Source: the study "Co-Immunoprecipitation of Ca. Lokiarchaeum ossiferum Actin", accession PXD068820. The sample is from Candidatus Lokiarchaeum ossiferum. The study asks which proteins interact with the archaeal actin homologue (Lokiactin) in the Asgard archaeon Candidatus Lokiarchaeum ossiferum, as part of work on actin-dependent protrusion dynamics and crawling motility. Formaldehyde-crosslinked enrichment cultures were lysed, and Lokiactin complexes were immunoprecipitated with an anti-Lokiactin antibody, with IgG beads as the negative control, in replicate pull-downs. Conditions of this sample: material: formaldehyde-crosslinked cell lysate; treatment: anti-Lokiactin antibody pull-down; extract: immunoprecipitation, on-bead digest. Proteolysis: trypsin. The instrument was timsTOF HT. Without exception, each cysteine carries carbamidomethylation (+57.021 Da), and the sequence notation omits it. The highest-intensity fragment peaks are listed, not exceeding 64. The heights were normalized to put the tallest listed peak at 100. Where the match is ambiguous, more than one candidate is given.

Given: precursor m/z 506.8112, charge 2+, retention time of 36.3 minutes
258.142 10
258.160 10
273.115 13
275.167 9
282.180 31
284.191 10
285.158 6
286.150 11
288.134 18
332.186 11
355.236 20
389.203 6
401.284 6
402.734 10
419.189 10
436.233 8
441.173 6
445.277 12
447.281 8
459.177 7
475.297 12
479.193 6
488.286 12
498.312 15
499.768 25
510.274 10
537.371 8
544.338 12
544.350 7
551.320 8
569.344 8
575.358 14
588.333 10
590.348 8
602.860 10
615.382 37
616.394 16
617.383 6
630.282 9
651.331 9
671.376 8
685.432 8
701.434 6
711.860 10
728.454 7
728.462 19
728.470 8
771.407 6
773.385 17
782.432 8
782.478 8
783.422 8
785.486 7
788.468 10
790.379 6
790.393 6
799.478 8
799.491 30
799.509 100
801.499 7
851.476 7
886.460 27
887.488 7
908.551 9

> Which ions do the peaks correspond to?
mz,ion
799.509,y8
615.382,y6
355.236,internal VAIA
445.277,y4
258.142,y2-NH3
275.167,y2
551.320,b6-NH3
728.470,y7
782.478,y8-NH3
544.350,y5
285.158,b3

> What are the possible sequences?
NVAIAVIGQK, firm

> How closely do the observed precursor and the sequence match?
The computed m/z is 506.8111; the error is therefore +0.2 ppm.

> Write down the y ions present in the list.
y2, y4, y5, y6, y7 and y8.

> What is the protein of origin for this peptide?
M18 family aminopeptidase 1 (NEF87_002467, A0ABY6HTI5), residues 101 to 110.